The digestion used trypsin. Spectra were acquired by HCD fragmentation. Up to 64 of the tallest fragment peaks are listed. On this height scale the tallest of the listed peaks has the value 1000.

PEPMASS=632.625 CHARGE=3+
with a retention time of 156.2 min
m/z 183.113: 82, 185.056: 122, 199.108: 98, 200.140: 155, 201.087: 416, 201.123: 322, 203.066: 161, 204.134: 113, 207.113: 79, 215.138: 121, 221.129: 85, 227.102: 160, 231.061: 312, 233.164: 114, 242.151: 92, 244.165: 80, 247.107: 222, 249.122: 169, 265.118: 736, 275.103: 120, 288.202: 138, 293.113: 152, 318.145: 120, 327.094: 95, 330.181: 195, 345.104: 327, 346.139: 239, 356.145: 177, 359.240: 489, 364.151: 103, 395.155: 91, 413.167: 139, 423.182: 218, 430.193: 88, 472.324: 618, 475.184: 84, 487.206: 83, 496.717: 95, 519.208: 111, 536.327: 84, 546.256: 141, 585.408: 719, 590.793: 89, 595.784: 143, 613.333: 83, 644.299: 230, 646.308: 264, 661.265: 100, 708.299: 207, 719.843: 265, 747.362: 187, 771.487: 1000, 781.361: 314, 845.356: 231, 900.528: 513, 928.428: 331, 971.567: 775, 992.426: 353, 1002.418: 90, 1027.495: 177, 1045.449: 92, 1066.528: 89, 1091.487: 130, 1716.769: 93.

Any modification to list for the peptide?
Yes, the peptide carries oxidation on M14.

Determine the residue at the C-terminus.
Residue: arginine (R).

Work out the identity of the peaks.
708.30	y6
845.36	y7
423.18	y7^2
992.43	y8
496.72	y8^2
1091.49	y9
546.26	y9^2
595.78	y10^2
646.31	y11^2
719.84	y12^2
231.06	b2
345.10	b3
644.30	y6-CH4SO
346.14	y6-NH3^2
781.36	y7-CH4SO
928.43	y8-CH4SO
1027.50	y9-CH4SO
327.09	b3-H2O
203.07	a2

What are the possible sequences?
1) DDNIFTVVFHDEAM[Oxidation]AR	99%
Probable second peptide in the scan: EYAEWLIALR, 2+, precursor 632.34. Ions: y2 288.20, b2 293.11, y3 359.24, b3 364.15, y4 472.32, y5 585.41, y6 771.49, y7 900.53, y8 971.57